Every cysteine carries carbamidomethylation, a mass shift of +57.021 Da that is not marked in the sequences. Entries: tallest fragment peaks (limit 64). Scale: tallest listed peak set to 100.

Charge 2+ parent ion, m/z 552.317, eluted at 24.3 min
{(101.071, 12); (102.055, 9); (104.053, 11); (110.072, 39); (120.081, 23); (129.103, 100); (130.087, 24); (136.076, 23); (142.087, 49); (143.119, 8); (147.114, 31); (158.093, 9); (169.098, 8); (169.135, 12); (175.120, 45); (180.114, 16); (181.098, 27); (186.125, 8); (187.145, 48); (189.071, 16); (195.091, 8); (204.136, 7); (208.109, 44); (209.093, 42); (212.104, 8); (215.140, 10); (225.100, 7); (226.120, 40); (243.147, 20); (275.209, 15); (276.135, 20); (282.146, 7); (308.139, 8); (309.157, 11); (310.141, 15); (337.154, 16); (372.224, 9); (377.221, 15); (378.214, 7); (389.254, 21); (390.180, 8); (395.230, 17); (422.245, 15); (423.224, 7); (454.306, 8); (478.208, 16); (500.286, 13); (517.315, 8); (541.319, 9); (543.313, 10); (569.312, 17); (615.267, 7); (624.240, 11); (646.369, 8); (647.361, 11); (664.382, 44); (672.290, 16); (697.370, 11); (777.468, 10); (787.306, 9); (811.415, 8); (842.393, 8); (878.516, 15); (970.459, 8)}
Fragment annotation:
  147.11 y1+ +K
  275.21 y2+ +K
  389.25 y3+ +N
  517.32 y4+ +Q
  664.38 y5+ +F
  777.47 y6+ +I
  878.52 y7+ +T
  226.12 b2+ +QP
  129.10 y1-H2O+
  130.09 y1-NH3+
  372.22 y3-NH3+
  500.29 y4-NH3+
  647.36 y5-NH3+
  208.11 b2-H2O+
  209.09 b2-NH3+
  309.16 b3-H2O+
  310.14 b3-NH3+
  422.25 b4-H2O+
  423.22 b4-NH3+
  569.31 b5-H2O+
  697.37 b6-H2O+
  811.42 b7-H2O+
  101.07 a1+
  543.31 p-H2O++
  187.15 int TI-CO
  215.14 int TI
  243.15 int NK
  276.14 int FQ
  390.18 int FQN
  120.08 F immonium
Proposed peptides:
1. QPTIFQNKK, 99%
PTMs: none
Matched intensity: 58%
Source protein: Small ribosomal subunit protein uS17 (RPS11, P62280)
Position in protein: 13-21
Taxon: Homo sapiens
Observed mass: 1102.619 Da
Further peaks fit a co-eluting peptide: MGAGLGHGMDR (2+), giving y1+ 175.12, b2+ 189.07, y4+ 478.21, y5+ 615.27, y6+ 672.29, y10+ 970.46

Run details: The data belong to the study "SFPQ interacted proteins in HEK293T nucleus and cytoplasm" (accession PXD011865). The origin of the sample is Homo sapiens. The proteins had been digested by trypsin. Acquired on LTQ Orbitrap Elite with HCD.